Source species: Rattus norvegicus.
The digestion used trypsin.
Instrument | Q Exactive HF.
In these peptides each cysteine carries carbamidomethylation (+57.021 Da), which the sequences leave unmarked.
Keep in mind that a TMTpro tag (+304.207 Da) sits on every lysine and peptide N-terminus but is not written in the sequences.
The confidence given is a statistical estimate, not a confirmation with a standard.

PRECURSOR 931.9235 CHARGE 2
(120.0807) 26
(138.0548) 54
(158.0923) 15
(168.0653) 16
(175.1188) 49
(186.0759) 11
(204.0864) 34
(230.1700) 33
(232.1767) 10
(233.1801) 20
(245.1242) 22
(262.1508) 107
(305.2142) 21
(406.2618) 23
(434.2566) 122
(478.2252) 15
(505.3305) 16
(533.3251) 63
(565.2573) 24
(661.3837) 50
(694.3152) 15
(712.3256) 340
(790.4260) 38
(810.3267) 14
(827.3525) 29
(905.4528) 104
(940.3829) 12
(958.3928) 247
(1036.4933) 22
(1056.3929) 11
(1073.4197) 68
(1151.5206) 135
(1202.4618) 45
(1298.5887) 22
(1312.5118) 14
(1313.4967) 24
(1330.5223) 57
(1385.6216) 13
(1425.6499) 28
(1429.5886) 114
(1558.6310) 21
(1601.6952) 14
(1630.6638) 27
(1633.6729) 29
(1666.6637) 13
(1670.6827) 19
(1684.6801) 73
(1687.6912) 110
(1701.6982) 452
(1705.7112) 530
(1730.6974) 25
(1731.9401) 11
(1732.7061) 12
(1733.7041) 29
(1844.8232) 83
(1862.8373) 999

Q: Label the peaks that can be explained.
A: parent 1862.8373 | y(6) 712.3256 | y(8) 958.3928 | b(7) 1151.5206 | b(1) 434.2566 | y(12) 1429.5886 | y(2) 262.1508 | b(5) 905.4528 | y(9) 1073.4197 | b(2) 533.3251 | y(11) 1330.5223 | b(3) 661.3837 | y(1) 175.1188 | y(10) 1202.4618 | b(4) 790.4260 | y(7) 827.3525 | Imm-F 120.0807 | y(5) 565.2573 | y(11)-NH3 1313.4967 | a(1) 406.2618 | y(2)-NH3 245.1242 | b(8) 1298.5887 | b(6) 1036.4933 | tag ion 305.2142 | a(2) 505.3305 | y(1)-NH3 158.0923 | y(6)-H2O 694.3152 | y(4) 478.2252 | y(11)-H2O 1312.5118 | b(11) 1601.6952 | y(7)-NH3 810.3267 | b(9) 1385.6216 | y(8)-H2O 940.3829 | y(9)-NH3 1056.3929

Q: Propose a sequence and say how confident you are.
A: EVQEDMDFSSESR
P(correct): 99%

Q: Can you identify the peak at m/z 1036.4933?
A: Assignment for m/z 1036.4933: b(6), i.e. the first 6 residues (EVQEDM), charge 1+.

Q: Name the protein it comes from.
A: 25-hydroxycholesterol 7-alpha-hydroxylase (Cyp7b1, Q63688), residues 276 to 288.

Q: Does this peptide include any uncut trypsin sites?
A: Missed sites: 0.